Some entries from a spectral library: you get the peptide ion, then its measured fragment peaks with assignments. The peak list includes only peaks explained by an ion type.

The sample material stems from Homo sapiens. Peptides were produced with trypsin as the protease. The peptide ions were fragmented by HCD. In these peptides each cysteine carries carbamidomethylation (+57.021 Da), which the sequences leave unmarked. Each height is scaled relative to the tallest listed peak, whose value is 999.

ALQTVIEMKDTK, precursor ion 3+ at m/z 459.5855
-----
    101.071[215] immonium Q
    102.055[90] immonium E
    104.053[56] immonium M
    129.102[999] y1-H2O
    130.086[216] y1-NH3
    147.113[261] y1
    157.133[916] a2
    185.128[202] b2
    230.148[78] y2-H2O
    248.160[486] y2
    311.666[32] y5²⁺
    342.202[33] int VIE
    363.187[65] y3
    375.171[39] int MKD
    432.727[118] y7²⁺
    491.282[69] y4
    502.265[29] int IEMK
    532.783[56] y9²⁺
    587.809[242] y10-H2O²⁺
    588.307[250] y10-NH3²⁺
    596.812[51] y10²⁺
    622.323[139] y5
    733.347[55] y6-H2O
    751.365[253] y6
    864.447[290] y7
    963.512[123] y8
    1064.556[32] y9
-----
Est. probability: 99%

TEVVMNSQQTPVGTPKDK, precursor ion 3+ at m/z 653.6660
-----
    101.071[130] immonium Q
    102.055[88] immonium E
    104.053[85] immonium M
    129.102[162] y1-H2O
    130.086[72] y1-NH3
    147.113[161] y1
    203.103[611] a2
    231.097[999] b2
    235.145[161] y4-H2O²⁺
    262.138[53] y2
    330.167[323] b3
    421.245[73] y8²⁺
    429.241[86] b4
    487.289[318] y4
    588.337[55] y5
    627.338[66] y6-H2O
    645.356[131] y6
    691.861[63] y13-NH3²⁺
    700.358[168] y13²⁺
    756.876[50] y14-H2O²⁺
    757.372[125] y14-NH3²⁺
    765.876[270] y14²⁺
    806.424[61] y15-H2O²⁺
    806.913[55] y15-NH3²⁺
    815.411[200] y15²⁺
    841.476[534] y8
    864.950[276] y16²⁺
    942.518[95] y9
    1053.547[58] y10-NH3
-----
Est. probability: 99%

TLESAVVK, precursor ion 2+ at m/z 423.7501
-----
    102.055[20] immonium E
    129.102[179] y1-H2O
    130.086[76] y1-NH3
    131.081[33] int SA-CO
    143.118[76] int AV-CO
    147.113[126] y1
    159.076[31] int SA
    171.112[23] int AV
    187.144[999] a2
    197.128[26] b2-H2O
    199.072[11] int ES-H2O
    215.139[201] b2
    217.081[12] int ES
    228.170[12] y2-H2O
    229.155[37] y2-NH3
    240.135[10] int SAV-H2O
    243.133[19] int LE
    246.181[145] y2
    258.143[38] int SAV
    270.108[27] int ESA-H2O
    288.118[74] int ESA
    345.248[28] y3
    357.213[12] int SAVV
    364.223[11] y7-H2O²⁺
    373.225[11] y7²⁺
    387.188[88] int ESAV
    414.748[11] prec-H2O²⁺
    416.286[23] y4
    503.318[134] y5
    614.351[77] y6-H2O
    632.361[514] y6
    745.444[68] y7
-----
Est. probability: 99%

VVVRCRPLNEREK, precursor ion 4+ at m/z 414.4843
-----
    102.055[35] immonium E
    129.102[240] y1-H2O
    130.086[93] y1-NH3
    147.113[114] y1
    171.149[160] a2
    199.143[41] b2
    258.145[39] y2-H2O
    276.155[27] y2
    385.728[29] b6²⁺
    410.229[25] prec-NH3⁴⁺
    410.480[19] prec-NH3⁴⁺ 13C
    443.244[21] y7²⁺
    460.593[43] b11³⁺
    486.264[374] y11³⁺
    503.608[52] b12³⁺
    519.287[999] y12³⁺
    547.822[15] b9²⁺
    592.799[15] y9-NH3²⁺
    601.309[27] y9²⁺
    612.341[33] b10²⁺
    670.846[53] y10-NH3²⁺
    675.344[24] y5
    720.382[39] y11-NH3²⁺
-----
Est. probability: 99%

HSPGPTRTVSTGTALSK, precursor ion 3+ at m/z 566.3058
-----
    110.071[817] immonium H
    129.102[254] y1-H2O
    130.086[131] y1-NH3
    141.066[85] int TG-H2O
    147.113[262] y1
    159.076[74] int TG
    189.086[33] int ST
    197.103[175] a2
    201.123[33] y4-NH3²⁺
    207.088[31] b2-H2O
    216.134[87] y2-H2O
    225.098[984] b2
    234.145[296] y2
    347.228[60] y3
    560.300[572] prec-H2O³⁺
    631.320[79] b13-H2O²⁺
    659.867[29] y13²⁺
    666.834[138] b14-H2O²⁺
    675.842[73] b14²⁺
    688.376[64] y14²⁺
    688.878[69] y14²⁺ 13C
    723.372[48] b15-H2O²⁺
    727.897[68] y15-H2O²⁺
    728.402[84] y15-H2O²⁺ 13C
    736.905[999] y15²⁺
    764.412[46] y8
    767.392[55] b16-NH3²⁺
    771.410[33] y16-H2O²⁺
    780.422[224] y16²⁺
-----
Est. probability: 99%